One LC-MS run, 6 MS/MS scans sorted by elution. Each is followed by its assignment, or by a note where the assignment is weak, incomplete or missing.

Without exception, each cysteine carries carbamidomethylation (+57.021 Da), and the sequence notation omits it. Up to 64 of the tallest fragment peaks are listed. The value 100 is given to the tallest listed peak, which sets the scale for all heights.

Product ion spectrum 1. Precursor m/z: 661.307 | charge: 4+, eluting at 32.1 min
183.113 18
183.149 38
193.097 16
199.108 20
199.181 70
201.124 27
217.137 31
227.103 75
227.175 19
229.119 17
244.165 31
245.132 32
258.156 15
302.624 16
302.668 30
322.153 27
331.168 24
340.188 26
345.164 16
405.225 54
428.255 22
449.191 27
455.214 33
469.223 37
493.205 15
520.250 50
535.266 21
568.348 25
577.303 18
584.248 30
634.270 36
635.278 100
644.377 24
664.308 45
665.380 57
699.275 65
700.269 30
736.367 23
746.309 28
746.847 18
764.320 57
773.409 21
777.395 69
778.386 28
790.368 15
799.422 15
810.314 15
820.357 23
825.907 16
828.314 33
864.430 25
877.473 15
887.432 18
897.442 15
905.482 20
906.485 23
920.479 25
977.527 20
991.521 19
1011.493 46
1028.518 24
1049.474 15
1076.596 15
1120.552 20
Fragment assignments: 199.181 -> a2, 227.175 -> b2, 258.156 -> y2-CH4SO, 322.153 -> y2, 340.188 -> int PEI, 405.225 -> y3-CH4SO, 455.214 -> int PEID, 469.223 -> y3, 520.250 -> y4-CH4SO, 584.248 -> y4, 635.278 -> y5-CH4SO, 699.275 -> y5, 736.367 -> b6, 764.320 -> y6-CH4SO, 810.314 -> y6-H2O, 825.907 -> b14^2, 828.314 -> y6, 864.430 -> b7, 1011.493 -> b8
Possible sequences: {"LLQDHEQFKPEIDGYEDDFM(ox)R with an M+1 precursor": "probable, 90%"}
Molecular formula: C116H169N29O40S
Calculated monoisotopic mass: 2640.1802 Da
Backbone bonds with an ion: 10 of 20

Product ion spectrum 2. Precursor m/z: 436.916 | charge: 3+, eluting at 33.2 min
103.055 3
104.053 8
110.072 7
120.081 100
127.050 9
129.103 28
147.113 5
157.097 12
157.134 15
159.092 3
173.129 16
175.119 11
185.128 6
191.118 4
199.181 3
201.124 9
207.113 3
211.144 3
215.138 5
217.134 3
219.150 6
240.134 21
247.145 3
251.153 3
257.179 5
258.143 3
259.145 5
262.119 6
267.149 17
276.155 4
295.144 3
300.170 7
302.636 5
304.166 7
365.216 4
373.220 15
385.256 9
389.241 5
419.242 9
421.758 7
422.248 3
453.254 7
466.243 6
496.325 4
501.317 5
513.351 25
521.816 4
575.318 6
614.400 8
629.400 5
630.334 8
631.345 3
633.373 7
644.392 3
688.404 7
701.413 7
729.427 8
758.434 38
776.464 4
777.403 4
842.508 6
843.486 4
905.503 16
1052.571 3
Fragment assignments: 104.053 -> imm(M), 120.081 -> imm(F), 129.103 -> a2, 147.113 -> y1, 157.097 -> b2, 211.144 -> int PL, 219.150 -> int VF-CO, 247.145 -> int VF, 257.179 -> y4^2, 262.119 -> int FGG, 267.149 -> int FF-CO, 295.144 -> int FF, 304.166 -> int GVF, 453.254 -> y8^2, 496.325 -> y4-NH3, 513.351 -> y4, 644.392 -> y5, 701.413 -> y6, 758.434 -> y7, 905.503 -> y8, 1052.571 -> y9
Possible sequences: {"VGVFFGGMPLRK with an M+1 precursor": "probable, 90%"}
Molecular formula: C62H98N16O13S
Calculated monoisotopic mass: 1306.7220 Da
Backbone bonds with an ion: 8 of 11

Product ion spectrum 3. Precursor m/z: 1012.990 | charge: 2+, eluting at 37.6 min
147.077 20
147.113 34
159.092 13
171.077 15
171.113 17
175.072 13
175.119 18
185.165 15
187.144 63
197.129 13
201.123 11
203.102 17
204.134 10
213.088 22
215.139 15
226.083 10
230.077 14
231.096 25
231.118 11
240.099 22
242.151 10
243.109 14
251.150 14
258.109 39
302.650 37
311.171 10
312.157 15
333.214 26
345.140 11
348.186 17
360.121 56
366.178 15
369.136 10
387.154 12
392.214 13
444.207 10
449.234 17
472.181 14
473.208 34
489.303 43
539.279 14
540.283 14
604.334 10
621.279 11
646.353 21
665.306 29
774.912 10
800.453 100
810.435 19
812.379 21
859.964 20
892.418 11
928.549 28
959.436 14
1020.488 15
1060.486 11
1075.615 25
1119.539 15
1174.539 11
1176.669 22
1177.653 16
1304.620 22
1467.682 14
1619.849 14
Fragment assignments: no ion series assigned
Possible sequences: none found

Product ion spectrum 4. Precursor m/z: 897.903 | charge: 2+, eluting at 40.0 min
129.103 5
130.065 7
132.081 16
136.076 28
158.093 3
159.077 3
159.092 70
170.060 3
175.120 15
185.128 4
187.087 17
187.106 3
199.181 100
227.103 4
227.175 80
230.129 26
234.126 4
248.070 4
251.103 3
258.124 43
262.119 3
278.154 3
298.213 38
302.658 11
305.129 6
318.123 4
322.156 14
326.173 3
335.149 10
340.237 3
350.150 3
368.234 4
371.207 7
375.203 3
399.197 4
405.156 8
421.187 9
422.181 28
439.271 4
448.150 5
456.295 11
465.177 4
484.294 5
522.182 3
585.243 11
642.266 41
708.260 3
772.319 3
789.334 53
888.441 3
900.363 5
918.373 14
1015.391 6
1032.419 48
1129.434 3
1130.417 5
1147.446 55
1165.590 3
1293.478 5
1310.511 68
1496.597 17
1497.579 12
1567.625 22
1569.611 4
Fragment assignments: no ion series assigned
Possible sequences: none found
Some peaks fit a peptide that may have been co-isolated: LIAWYDNEFGYSCR (2+, m/z 897.40): 175.120 -> y1, 227.175 -> b2, 298.213 -> b3, 335.149 -> y2, 422.181 -> y3, 484.294 -> b4, 585.243 -> y4, 642.266 -> y5, 789.334 -> y6, 918.373 -> y7, 1032.419 -> y8, 1147.446 -> y9, 1310.511 -> y10, 1496.597 -> y11, 1567.625 -> y12

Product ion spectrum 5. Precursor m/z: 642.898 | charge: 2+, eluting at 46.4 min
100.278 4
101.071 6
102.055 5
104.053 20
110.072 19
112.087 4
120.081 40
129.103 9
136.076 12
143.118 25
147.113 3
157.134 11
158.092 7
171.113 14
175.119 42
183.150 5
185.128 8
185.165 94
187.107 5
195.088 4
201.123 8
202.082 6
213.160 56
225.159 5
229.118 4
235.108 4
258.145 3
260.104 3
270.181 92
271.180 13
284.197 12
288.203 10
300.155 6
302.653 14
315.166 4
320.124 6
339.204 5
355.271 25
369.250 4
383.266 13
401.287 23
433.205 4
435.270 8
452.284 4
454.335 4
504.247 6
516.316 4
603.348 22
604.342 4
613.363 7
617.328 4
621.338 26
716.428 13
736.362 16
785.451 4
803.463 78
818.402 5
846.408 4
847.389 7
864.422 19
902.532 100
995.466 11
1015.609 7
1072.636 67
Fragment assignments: no ion series assigned
Possible sequences: no reliable match

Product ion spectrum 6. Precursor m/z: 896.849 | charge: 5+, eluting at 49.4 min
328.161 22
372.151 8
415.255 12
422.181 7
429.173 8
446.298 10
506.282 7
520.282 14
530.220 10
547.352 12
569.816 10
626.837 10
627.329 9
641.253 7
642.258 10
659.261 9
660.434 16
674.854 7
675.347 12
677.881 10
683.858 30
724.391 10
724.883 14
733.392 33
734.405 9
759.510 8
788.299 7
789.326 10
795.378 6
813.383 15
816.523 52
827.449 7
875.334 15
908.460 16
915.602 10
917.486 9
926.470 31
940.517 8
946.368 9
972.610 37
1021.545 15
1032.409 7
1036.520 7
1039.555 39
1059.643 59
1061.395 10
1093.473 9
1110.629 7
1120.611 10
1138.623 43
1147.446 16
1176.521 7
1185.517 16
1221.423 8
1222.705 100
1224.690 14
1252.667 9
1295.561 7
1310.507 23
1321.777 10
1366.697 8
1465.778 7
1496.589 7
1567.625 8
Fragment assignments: no ion series assigned
Possible sequences: unassigned
Some peaks fit a peptide that may have been co-isolated: EQNGRLDILVNNVYSGVGVLTSIVK (3+, m/z 896.50): 372.151 -> b3, 429.173 -> b4, 446.298 -> y4, 813.383 -> b7, 816.523 -> y8, 926.470 -> b8, 972.610 -> y10, 1039.555 -> b9, 1059.643 -> y11, 1138.623 -> b10, 1222.705 -> y12, 1252.667 -> b11, 1321.777 -> y13, 1465.778 -> b13

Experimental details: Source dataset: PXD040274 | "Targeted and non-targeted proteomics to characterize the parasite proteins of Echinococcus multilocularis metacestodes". Species sampled: Echinococcus multilocularis. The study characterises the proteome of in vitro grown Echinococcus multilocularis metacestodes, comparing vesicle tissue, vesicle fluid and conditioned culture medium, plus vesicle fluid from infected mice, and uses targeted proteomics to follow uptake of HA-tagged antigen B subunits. Vesicle tissue lysed in 8 M urea, reduced, alkylated, short SDS-PAGE, lane cut into five slices, in-gel trypsin digestion; nanoLC C18 40-min gradient on Q Exactive, data-dependent top-10 label-free acquisition. Sample details: material: metacestode vesicle tissue; method: nanoLC C18, Q Exactive, data-dependent label-free. The enzyme used for digestion was trypsin. Fragmentation used: HCD.